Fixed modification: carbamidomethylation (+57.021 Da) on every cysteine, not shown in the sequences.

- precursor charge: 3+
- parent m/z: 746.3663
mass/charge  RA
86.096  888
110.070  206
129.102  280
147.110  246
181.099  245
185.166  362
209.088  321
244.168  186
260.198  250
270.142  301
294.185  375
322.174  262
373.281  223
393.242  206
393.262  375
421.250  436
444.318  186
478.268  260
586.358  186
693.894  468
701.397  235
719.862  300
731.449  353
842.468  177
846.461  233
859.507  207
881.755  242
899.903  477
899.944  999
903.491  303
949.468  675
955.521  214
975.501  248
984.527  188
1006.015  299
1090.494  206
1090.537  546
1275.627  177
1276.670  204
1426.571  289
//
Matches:
- EPIVGSTDYGKDEDSAEALLK [firm, 99%]
PTMs: none | Molecular formula: C96H153N23O38 | Monoisotopic mass: 2236.0747 Da | Mass error: +1.1 ppm | Share of listed intensity explained: 47% | Cleavages seen: 12 of 20 | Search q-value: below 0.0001 | Protein match: Spectrin alpha chain, non-erythrocytic 1 (SPTAN1, Q13813) | Residues: 910-930
Peak labels:
y1 147.110
y2 260.198
y3 373.281
y4 444.318
y8 846.461
y9 975.501
y10 1090.537
y12 1275.627
y13++ 719.862
y17++ 899.903
y18++ 949.468
y19++ 1006.015
y1-H2O 129.102
b3-H2O 322.174
b4-H2O 421.250
b5-H2O 478.268
immonium L/I 86.096

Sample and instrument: The sample material stems from Homo sapiens. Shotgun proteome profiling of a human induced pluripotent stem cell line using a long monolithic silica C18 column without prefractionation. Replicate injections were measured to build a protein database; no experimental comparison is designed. Sample details: material: induced pluripotent stem cells; strain: 32R1-P32. The protein sample was treated with trypsin for digestion. MS used: TripleTOF 5600.